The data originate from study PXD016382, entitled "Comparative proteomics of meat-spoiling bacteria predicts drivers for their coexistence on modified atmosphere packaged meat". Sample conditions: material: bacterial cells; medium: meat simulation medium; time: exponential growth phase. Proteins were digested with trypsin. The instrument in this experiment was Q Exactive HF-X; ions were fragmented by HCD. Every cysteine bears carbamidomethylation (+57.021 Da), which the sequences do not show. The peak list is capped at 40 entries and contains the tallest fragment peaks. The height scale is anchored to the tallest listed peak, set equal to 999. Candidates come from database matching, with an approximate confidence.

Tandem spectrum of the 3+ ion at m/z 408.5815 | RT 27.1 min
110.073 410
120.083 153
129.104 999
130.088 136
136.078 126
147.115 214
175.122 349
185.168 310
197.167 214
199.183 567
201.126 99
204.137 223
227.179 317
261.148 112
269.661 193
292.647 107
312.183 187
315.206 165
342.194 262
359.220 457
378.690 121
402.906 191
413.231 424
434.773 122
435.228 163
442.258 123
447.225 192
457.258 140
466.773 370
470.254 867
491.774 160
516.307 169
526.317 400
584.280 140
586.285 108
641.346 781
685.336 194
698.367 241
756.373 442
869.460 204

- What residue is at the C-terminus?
  K, that is, lysine.

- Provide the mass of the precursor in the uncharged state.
  Taking the proton mass 1.00728 off the m/z and then multiplying by 3 gives 1222.723 Da.

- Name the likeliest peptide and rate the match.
  1. KLLIATHNEGK (99%)

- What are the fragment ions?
  147.115 y1, 204.137 y2, 447.225 y4, 584.280 y5, 292.647 y5²⁺, 685.336 y6, 756.373 y7, 378.690 y7²⁺, 869.460 y8, 491.774 y9²⁺, 129.104 y1-H2O, 130.088 y1-NH3, 402.906 prec-NH3³⁺, 110.073 imm(H)
Looks chimeric with: RGQQIDLTHR, charge 3, m/z 408.56; its peaks: 175.122 y1, 312.183 y2, 342.194 b3, 413.231 y3, 470.254 b4, 526.317 y4, 641.346 y5, 698.367 b6